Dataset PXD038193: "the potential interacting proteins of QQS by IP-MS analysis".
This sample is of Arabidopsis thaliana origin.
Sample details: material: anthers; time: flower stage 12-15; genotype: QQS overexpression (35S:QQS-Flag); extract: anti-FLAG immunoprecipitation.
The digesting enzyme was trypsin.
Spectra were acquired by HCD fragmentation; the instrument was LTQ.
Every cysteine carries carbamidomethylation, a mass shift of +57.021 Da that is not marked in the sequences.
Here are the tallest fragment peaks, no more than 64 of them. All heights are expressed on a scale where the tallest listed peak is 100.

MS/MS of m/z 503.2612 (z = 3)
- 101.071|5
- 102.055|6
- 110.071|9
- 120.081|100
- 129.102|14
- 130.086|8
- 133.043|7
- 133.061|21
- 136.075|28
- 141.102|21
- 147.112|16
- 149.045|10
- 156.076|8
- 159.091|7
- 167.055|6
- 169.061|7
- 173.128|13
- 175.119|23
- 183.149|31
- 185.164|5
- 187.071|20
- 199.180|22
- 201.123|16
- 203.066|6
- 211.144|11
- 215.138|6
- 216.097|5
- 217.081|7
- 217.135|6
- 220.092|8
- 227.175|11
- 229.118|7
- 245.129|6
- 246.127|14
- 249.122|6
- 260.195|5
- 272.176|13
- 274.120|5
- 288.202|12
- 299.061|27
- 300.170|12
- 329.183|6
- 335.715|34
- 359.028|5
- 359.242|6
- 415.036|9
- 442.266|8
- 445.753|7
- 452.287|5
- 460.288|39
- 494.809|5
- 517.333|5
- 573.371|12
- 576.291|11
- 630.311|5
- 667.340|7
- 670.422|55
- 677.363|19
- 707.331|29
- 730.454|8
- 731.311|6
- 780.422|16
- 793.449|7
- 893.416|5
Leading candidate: VESELSSVCSGILK [0.90]
Modified residues: only the fixed ones
Monoisotopic mass: 1506.7600 Da
Intensity explained: 12%
Bond coverage: 5 of 13
Measured neutral mass: 1506.762 Da
Assigned peaks: 147.112 (y1); 260.195 (y2); 517.333 (y5); 677.363 (y6); 229.118 (b2); 129.102 (y1-H2O); 130.086 (y1-NH3); 201.123 (a2); 102.055 (E immonium); 133.043 (C(cam) immonium)